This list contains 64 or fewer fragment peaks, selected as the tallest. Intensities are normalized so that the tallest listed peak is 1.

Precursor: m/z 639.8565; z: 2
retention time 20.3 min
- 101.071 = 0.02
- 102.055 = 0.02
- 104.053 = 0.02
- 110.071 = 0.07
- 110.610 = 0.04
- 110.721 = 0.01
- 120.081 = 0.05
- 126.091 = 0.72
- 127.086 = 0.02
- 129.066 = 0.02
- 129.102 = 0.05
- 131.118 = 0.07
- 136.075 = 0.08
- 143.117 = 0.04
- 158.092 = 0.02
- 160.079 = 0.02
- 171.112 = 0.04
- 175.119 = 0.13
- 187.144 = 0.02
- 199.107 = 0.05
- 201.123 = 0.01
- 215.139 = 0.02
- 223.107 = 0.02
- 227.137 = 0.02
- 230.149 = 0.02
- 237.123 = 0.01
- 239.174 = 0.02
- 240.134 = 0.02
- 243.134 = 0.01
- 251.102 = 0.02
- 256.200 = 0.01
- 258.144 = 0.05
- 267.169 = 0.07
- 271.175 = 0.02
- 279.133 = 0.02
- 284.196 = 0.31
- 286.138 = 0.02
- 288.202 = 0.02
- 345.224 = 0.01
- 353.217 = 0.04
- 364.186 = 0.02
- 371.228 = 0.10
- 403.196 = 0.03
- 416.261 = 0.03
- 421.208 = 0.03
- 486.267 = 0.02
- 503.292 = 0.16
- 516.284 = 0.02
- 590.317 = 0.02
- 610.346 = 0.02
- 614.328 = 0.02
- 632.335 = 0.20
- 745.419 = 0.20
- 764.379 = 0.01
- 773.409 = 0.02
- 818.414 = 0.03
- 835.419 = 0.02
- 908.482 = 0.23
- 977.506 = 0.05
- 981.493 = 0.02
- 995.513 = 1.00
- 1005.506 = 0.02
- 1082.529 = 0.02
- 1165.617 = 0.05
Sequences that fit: {"LK[Acetyl]SYLESQLR": 0.99}
Chemical formula: C57H95N15O18 | Theoretical neutral mass: 1277.6980 Da | Explained intensity: 83% | Bonds covered: 9 of 9 | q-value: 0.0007 | Protein's organism: Streptomyces coelicolor | Precursor neutral mass: 1277.698 Da | Stretches of unproven order: none
Annotation: 101.071 is Imm-Q, 102.055 is Imm-E, 126.091 is Imm-K(ac)-NH3, 136.075 is Imm-Y, 143.117 is Imm-K(ac), 158.092 is y1-NH3, 175.119 is y1, 215.139 is internal LE-CO, 223.107 is internal SY-CO, 230.149 is internal K[Acetyl]S-CO, 240.134 is internal K[Acetyl]S-H2O, 243.134 is internal LE, 251.102 is internal SY, 256.200 is a2, 258.144 is internal K[Acetyl]S, 267.169 is b2-NH3, 271.175 is y2-NH3, 284.196 is b2, 288.202 is y2, 353.217 is b3-H2O, 364.186 is internal SYL, 371.228 is b3, 403.196 is internal K[Acetyl]SY-H2O, 416.261 is y3, 421.208 is internal K[Acetyl]SY, 486.267 is y4-NH3, 503.292 is y4, 516.284 is b4-H2O, 614.328 is y5-H2O, 632.335 is y5, 745.419 is y6, 908.482 is y7, 977.506 is y8-H2O, 995.513 is y8, 1165.617 is y9

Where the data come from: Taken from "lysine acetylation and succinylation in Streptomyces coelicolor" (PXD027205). This sample is of Streptomyces coelicolor origin. Proteins were subjected to digestion with trypsin. Setup: Q Exactive HF-X, HCD.